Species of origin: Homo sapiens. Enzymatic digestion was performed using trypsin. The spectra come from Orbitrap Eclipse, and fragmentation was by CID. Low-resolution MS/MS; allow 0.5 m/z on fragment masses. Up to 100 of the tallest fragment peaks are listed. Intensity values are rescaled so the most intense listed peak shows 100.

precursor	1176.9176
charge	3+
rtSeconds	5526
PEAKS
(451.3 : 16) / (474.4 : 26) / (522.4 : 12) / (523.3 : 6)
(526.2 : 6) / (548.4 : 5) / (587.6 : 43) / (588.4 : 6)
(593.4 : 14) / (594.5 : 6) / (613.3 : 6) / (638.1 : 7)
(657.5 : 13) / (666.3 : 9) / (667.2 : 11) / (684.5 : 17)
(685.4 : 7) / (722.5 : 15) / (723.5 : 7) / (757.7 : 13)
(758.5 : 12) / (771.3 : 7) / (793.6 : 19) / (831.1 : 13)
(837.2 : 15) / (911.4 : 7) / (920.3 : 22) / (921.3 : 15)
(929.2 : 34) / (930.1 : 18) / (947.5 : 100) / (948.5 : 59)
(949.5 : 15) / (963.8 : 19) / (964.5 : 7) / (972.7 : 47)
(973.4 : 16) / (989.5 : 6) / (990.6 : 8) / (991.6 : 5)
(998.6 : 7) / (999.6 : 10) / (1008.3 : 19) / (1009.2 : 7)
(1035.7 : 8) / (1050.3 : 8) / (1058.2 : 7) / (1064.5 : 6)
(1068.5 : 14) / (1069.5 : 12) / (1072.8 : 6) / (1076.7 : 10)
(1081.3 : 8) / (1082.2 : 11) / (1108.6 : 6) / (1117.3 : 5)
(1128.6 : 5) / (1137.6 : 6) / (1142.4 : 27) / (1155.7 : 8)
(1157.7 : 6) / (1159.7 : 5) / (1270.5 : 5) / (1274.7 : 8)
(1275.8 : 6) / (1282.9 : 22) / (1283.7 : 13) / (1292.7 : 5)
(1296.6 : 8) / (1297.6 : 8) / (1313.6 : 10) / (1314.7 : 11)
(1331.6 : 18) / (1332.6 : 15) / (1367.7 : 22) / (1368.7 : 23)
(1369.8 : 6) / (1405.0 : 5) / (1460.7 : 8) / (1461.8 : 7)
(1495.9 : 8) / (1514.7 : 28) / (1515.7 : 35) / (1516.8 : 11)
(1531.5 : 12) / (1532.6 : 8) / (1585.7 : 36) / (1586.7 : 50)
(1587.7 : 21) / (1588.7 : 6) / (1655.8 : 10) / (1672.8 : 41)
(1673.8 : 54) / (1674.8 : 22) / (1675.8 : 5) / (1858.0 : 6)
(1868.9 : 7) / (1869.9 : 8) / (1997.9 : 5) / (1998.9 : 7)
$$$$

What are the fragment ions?
451.3 [y(1) +K[TMTpro]], 522.4 [y(2) +A], 593.4 [y(3) +A], 722.5 [y(4) +E], 947.5 [y(7) +PGA], 474.4 [y(7)^2], 1076.7 [y(8) +E], 587.6 [y(9)^2 +P], 1274.7 [y(10) +T], 638.1 [y(10)^2], 666.3 [y(11)^2 +G], 1460.7 [y(12) +E], 831.1 [y(14)^2 +EA], 929.2 [y(16)^2 +PV], 972.7 [y(17)^2 +S], 1008.3 [y(18)^2 +A], 1117.3 [y(20)^2 +AF], 1068.5 [b(6)], 1296.6 [b(8) +ID], 1367.7 [b(9) +A], 684.5 [b(9)^2], 1514.7 [b(10) +F], 1585.7 [b(11) +A], 1672.8 [b(12) +S], 1868.9 [b(14) +PV], 1997.9 [b(15) +E], 999.6 [b(15)^2], 1368.7 [b(23)^2], 1155.7 [y(9)-H2O], 1313.6 [y(11)-H2O], 1314.7 [y(11)-NH3], 1655.8 [b(12)-NH3], 990.6 [b(15)-H2O^2], 793.6 [y(5) or b(11)^2], 523.3 [y(2) M+1], 594.5 [y(3) M+1], 723.5 [y(4) M+1], 948.5 [y(7) M+1], 1069.5 [b(6) M+1], 1275.8 [y(10) M+1], 1461.8 [y(12) M+1], 1869.9 [b(14) M+1], 1998.9 [b(15) M+1]

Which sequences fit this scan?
{"[TMTpro]-WNSNDFIDAFASPVEAEGTPEPGAEAAK[TMTpro]": 0.99}

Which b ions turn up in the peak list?
b6, b8, b9, b10, b11, b12, b14, b15 and b23.